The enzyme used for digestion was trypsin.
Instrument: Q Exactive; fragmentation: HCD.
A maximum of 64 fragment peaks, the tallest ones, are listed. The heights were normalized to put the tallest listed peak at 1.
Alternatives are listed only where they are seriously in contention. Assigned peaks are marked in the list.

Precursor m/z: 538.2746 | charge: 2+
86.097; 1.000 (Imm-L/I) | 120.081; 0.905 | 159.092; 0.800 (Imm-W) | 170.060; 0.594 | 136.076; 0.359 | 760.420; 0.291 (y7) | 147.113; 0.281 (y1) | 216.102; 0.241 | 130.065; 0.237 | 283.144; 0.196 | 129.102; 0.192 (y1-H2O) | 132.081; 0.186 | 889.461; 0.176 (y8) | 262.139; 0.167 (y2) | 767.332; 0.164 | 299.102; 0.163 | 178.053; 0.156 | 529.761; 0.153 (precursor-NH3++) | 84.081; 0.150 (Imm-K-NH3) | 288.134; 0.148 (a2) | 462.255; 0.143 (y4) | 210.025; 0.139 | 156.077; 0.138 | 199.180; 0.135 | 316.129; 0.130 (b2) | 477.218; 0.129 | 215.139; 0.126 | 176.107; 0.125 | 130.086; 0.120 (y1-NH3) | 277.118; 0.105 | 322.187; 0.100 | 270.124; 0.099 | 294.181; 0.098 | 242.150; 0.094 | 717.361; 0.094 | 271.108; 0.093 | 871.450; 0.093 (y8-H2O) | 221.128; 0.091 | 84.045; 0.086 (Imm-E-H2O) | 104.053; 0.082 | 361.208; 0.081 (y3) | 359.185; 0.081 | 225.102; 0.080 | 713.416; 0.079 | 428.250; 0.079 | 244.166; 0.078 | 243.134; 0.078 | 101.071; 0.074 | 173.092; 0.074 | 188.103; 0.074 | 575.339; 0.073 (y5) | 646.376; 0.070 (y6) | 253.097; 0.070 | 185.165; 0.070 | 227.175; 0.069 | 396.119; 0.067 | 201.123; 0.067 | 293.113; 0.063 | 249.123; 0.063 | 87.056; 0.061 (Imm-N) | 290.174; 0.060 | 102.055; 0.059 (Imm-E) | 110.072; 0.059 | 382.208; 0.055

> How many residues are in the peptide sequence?
Length: 9 residues.

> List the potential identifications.
  WENALTVDK: 99%

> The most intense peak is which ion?
Peak m/z 86.097 -> Imm-L/I: the immonium ion of leucine or isoleucine.

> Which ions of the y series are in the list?
y1, y2, y3, y4, y5, y6, y7 and y8.

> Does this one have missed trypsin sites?
Missed sites: 0.